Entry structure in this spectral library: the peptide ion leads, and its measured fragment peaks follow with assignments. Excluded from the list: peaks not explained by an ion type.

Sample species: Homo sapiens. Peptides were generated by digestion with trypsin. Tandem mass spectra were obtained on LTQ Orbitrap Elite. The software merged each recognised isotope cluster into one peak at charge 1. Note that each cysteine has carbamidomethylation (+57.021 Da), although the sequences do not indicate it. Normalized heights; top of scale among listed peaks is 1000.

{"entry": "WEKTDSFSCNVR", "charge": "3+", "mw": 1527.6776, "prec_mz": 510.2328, "mz": [1342.602, 1324.604, 1213.563, 1085.459, 984.426, 869.394, 782.363, 747.327, 730.307, 729.319, 643.279, 635.293, 618.262, 617.279, 548.262, 531.236, 504.557, 444.225, 427.197, 388.230, 322.138, 316.131, 288.134, 274.635, 274.187, 248.070, 175.119, 159.092, 133.043, 120.081], "intensity": [70, 102, 91, 26, 37, 49, 65, 39, 28, 25, 38, 1000, 26, 27, 328, 37, 29, 27, 39, 196, 69, 27, 28, 30, 41, 32, 86, 210, 44, 560], "ion": ["y11", "y11-H2O", "y10", "y9", "y8", "y7", "y6", "b6", "b6-NH3", "b6-H2O", "b5-NH3", "y5", "y5-NH3", "y5-H2O", "y4", "y4-NH3", "precursor-NH3³⁺", "b3", "b3-NH3", "y3", "b5-NH3²⁺", "b2", "a2", "y4²⁺", "y2", "SC internal", "y1", "immonium W", "immonium C(cam)", "immonium F"]}
Assignment confidence: 99%